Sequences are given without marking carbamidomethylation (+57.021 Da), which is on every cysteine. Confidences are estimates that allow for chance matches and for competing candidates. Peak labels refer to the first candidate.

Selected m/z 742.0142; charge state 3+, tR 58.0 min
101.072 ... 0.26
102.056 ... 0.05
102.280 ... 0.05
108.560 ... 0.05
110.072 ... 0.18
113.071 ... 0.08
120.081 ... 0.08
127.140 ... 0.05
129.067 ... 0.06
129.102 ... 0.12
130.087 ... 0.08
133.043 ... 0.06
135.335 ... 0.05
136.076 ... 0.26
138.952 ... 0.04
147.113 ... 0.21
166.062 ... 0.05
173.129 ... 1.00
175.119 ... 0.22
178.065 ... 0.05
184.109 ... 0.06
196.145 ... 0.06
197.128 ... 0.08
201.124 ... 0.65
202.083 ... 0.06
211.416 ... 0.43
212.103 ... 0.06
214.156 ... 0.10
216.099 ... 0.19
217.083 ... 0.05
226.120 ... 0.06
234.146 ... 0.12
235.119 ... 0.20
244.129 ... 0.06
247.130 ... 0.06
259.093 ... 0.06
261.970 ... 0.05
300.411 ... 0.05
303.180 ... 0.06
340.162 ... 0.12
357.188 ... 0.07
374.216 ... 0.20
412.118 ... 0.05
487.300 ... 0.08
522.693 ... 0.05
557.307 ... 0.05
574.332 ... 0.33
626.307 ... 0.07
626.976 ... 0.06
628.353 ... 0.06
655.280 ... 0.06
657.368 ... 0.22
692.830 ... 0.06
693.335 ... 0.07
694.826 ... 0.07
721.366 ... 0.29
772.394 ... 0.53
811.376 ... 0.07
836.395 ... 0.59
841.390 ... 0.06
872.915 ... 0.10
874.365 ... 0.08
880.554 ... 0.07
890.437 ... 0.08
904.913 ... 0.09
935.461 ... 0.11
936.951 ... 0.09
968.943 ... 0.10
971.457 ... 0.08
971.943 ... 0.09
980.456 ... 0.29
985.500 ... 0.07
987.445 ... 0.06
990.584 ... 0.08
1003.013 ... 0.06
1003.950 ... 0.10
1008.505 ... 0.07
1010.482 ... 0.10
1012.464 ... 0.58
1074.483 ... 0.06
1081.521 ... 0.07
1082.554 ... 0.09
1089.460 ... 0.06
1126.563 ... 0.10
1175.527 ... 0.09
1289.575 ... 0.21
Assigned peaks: y(1) +R (175.119); y(2) +Q (303.180); y(3) +A (374.216); y(4) +L (487.300); y(5) +S (574.332); y(6) +M[Oxidation] (721.366); y(7) +D (836.395); y(8) +V (935.461); y(16)++ (904.913); y(17)++ +Q (968.943); y(18)++ +S (1012.464); b(2) +SL (201.124); b(9) (987.445); b(10) +S (1074.483); b(11) +T (1175.527); b(12) +N (1289.575); b(13)++ +V (694.826); y(3)-NH3 (357.188); y(5)-NH3 (557.307); y(6)-CH4SO (657.368); y(7)-CH4SO (772.394); y(16)-CH4SO++ (872.915); y(17)-CH4SO++ (936.951); y(18)-CH4SO++ (980.456); y(18)-NH3++ (1003.950); b(8)-NH3 (841.390); a(2) (173.129); int(SQ) (216.099); int(ES) (217.083); immonium Q (101.072); immonium E (102.056)
Candidate: SLSQGNRDESTNVDM[Oxidation]SLAQR (confident)
Mods: oxidation on M15 | Calculated mass: 2223.0186 Da | Precursor error: +1.0 ppm | Share of listed intensity explained: 59% | Protein match: Annexin A11 (ANXA11, P50995) | Species: Homo sapiens | Neutral mass: 2223.021 Da

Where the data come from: Taxon: Homo sapiens. Recorded for this sample: material: stimulated saliva; extract: LysC and trypsin digest; method: nano-LC C18 reversed phase, Q Exactive HF, top12 DDA HCD. MS/MS fragmentation: HCD.